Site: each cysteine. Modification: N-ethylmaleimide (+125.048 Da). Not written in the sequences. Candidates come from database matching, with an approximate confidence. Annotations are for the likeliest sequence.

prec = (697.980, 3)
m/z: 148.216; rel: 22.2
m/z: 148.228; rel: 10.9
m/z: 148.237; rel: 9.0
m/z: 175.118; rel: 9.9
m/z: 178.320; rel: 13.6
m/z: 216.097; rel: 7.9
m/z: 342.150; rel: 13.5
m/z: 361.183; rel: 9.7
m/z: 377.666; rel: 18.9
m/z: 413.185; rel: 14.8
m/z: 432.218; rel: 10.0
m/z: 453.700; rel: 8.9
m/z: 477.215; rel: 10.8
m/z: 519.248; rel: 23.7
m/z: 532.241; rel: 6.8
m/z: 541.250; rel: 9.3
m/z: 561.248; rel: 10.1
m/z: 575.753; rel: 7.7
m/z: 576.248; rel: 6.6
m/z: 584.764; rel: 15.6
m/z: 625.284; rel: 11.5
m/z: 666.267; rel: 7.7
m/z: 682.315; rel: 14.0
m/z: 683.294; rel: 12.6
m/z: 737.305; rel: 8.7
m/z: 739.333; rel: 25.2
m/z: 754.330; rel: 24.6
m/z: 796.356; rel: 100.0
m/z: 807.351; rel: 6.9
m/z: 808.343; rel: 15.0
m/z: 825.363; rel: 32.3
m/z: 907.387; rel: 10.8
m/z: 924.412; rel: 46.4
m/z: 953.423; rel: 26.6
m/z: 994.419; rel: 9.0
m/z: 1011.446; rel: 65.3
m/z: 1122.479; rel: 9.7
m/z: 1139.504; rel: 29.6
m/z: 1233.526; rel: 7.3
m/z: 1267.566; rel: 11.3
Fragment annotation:
- y1 +R, 175.118
- y3 +AD, 361.183
- y4 +A, 432.218
- y5 +S, 519.248
- y6 +Y, 682.315
- y7 +G, 739.333
- y8 +G, 796.356
- y9 +Q, 924.412
- y10 +S, 1011.446
- y11 +Q, 1139.504
- y12 +Q, 1267.566
- b6, 683.294
- b6(2+), 342.150
- b7 +A, 754.330
- b7(2+), 377.666
- b8 +A, 825.363
- b8(2+), 413.185
- b9 +Q, 953.423
- b9(2+), 477.215
- b10(2+) +Q, 541.250
- b11(2+) +S, 584.764
- y9-17, 907.387
- y9-18(2+), 453.700
- y10-17, 994.419
- y11-17, 1122.479
- y11-18(2+), 561.248
- y12-18(2+), 625.284
- b6-17, 666.267
- b7-17, 737.305
- b8-18, 807.351
- b8-17, 808.343
- b10-18(2+), 532.241
- b11-18(2+), 575.753
- b11-17(2+), 576.248
- internal-QS, 216.097
Top hit: QHAQAM(ox)AAQQSQGGYSAADR
Chance of being right: 99%
Also possible: none found
Mods: oxidation on M6; Formula: C83H130N30O32S; Calculated mass: 2090.9188 Da; Matched intensity: 91%; Bonds covered: 13 of 19; Residues the ladder does not order: Q1-M6, A18-D19

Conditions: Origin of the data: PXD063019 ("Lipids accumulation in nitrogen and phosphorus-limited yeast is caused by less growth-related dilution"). The study covers Yarrowia lipolytica and Rhodotorula toruloides. Recorded for this sample: strain: IFO0880; material: cells; method: label-free data-dependent acquisition, Orbitrap Fusion Lumos. Proteolysis was carried out with trypsin. Acquired with HCD fragmentation.